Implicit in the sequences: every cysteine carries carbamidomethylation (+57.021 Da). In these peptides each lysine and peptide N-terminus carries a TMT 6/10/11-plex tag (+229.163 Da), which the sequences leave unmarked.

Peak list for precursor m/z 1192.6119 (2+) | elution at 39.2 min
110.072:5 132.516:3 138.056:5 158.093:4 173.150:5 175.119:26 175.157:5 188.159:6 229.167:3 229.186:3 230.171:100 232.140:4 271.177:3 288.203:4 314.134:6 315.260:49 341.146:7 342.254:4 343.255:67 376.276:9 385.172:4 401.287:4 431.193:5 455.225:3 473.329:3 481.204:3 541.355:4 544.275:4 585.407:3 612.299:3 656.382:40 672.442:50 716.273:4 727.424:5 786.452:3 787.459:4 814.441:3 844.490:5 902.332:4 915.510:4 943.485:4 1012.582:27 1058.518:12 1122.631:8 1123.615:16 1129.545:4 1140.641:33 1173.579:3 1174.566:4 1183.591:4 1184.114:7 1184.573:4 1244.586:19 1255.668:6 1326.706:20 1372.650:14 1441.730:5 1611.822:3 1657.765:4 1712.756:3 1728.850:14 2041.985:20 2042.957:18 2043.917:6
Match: LPTDASEDADQPAGDSAILLR
Confidence: confident
Runners-up: none found
Mods: only the fixed ones | Molecular formula: C98[13C]4H167N26[15N]O38 | Precursor error: +0.9 ppm | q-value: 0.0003 | Source protein: Coiled-coil domain-containing protein 22 (CCDC22, O60826) | Residues the ladder does not order: P2-T3, P12-A13, A17-I18
Peak assignments: 158.093 [y1-NH3] | 175.119 [y1] | 230.171 [whole tag] | 271.177 [y2-NH3] | 288.203 [y2] | 314.134 [internal PTD] | 315.260 [a1] | 341.146 [internal DQP] | 343.255 [b1] | 385.172 [internal PTDA] | 401.287 [y3] | 541.355 [b3] | 585.407 [y5] | 656.382 [b4] | 672.442 [y6] | 727.424 [b5] | 786.452 [a6] | 787.459 [y7] | 814.441 [b6] | 844.490 [y8] | 943.485 [b7] | 1012.582 [y10] | 1058.518 [b8] | 1122.631 [y11-H2O] | 1123.615 [y11-NH3] | 1129.545 [b9] | 1140.641 [y11] | 1183.591 [prec-H2O++] | 1184.114 [prec-NH3++] | 1244.586 [b10] | 1255.668 [y12] | 1326.706 [y13] | 1372.650 [b11] | 1441.730 [y14] | 1728.850 [y17] | 2041.985 [y20]

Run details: The sample under study is from Homo sapiens. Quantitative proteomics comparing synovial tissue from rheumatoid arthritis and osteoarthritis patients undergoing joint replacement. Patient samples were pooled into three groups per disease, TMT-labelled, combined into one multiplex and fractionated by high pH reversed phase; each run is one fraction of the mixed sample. The sample: run type: fraction series; material: synovial tissue; mixed groups: rheumatoid arthritis pools and osteoarthritis pools; extract: high pH reversed-phase peptide fraction. Digestion enzyme: trypsin. Fragment spectra were generated by HCD and measured on Q Exactive.